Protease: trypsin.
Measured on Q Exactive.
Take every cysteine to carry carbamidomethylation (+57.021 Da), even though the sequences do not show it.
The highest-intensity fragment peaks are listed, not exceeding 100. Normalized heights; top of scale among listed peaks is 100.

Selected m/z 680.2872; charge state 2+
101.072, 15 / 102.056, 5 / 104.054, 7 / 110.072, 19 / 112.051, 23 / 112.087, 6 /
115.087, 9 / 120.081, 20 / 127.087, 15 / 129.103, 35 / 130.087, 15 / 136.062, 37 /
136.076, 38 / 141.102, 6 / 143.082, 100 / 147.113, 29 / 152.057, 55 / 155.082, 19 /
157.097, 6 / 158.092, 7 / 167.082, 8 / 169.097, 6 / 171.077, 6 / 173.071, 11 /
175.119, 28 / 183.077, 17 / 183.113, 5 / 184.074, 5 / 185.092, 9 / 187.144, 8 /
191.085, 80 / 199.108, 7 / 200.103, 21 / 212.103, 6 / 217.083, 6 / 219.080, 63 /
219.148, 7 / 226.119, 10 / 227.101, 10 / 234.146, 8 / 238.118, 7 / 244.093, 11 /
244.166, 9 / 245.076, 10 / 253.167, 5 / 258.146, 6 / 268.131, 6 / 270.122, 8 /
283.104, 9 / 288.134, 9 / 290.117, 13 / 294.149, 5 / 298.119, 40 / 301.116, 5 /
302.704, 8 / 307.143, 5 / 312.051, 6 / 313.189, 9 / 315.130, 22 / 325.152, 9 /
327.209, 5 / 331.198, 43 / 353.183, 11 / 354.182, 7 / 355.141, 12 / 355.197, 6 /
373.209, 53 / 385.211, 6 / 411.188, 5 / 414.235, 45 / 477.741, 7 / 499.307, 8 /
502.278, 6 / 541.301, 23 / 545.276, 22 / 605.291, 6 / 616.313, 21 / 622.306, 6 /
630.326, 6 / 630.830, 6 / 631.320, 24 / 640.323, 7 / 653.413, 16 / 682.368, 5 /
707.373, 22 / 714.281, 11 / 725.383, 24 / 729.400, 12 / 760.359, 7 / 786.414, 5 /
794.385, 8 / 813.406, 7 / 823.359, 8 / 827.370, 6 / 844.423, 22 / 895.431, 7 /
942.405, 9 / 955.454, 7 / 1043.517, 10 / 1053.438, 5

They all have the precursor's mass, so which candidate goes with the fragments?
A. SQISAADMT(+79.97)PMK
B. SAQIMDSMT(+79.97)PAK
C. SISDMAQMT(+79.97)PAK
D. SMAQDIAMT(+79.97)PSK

Which one? D, SMAQDIAMT(+79.97)PSK.

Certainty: 99%
Annotation:
ion	m/z
y1	147.113
y2	234.146
y3	331.198
y6	714.281
y7	827.370
y8	942.405
b2	219.080
b3	290.117
y1-18	129.103
y1-17	130.087
y3-18	313.189
y4-98	414.235
y5-98	545.276
y6-98	616.313
y7-98	729.400
y8-98	844.423
y9-17	1053.438
y10-98	1043.517
a2	191.085
int(AQD)	315.130
imm Q	101.072
imm M	104.054